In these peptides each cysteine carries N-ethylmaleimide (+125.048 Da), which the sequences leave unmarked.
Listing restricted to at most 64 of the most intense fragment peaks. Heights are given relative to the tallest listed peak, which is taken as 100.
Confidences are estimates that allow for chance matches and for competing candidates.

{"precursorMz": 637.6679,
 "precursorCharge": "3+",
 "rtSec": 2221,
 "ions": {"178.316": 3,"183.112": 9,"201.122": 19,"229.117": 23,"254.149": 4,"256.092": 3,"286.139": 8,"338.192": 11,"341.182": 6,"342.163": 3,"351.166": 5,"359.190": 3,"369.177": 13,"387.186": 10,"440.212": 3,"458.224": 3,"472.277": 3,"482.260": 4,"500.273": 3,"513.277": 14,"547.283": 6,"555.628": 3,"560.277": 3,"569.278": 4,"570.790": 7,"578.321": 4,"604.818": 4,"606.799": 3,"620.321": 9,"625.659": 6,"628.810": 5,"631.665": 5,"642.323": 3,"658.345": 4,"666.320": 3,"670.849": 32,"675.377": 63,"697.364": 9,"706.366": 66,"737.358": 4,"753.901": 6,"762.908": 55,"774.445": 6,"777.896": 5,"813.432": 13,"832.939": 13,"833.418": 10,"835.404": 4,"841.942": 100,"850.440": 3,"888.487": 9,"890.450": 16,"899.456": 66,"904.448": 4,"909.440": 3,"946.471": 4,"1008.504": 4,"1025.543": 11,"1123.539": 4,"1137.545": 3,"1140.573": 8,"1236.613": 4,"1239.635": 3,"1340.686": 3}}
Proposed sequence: LDGTLATVDHNVPTSSRK 0.99
PTMs: none; Precursor error: -2.0 ppm; Matched intensity: 85%; Cleavages seen: 13 of 17; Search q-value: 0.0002; Measured neutral mass: 1909.982 Da
Fragment assignments:
201.122  a2
229.117  b2
286.139  b3
338.192  y6++
359.190  a4
369.177  b4-H2O
387.186  b4
472.277  a5
482.260  b5-H2O
500.273  b5
513.277  y9++
560.277  b11-H2O++
569.278  b11++
570.790  y10++
578.321  y5
620.321  y11++
631.665  parent-H2O+++
658.345  y6-NH3
670.849  y12++
675.377  y6
697.364  y13-H2O++
706.366  y13++
753.901  y14-H2O++
762.908  y14++
774.445  y7
813.432  y15++
832.939  y16-H2O++
841.942  y16++
888.487  y8
890.450  y17-H2O++
899.456  y17++
1025.543  y9
1123.539  y10-NH3
1137.545  b11
1140.573  y10
1236.613  b12
1239.635  y11
1340.686  y12

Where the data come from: Species listed for the study: Yarrowia lipolytica and Rhodotorula toruloides. Experimental condition: strain: IFO0880; material: cells; method: label-free data-dependent acquisition, Orbitrap Fusion Lumos. Digestion protease: trypsin. Acquired with HCD fragmentation.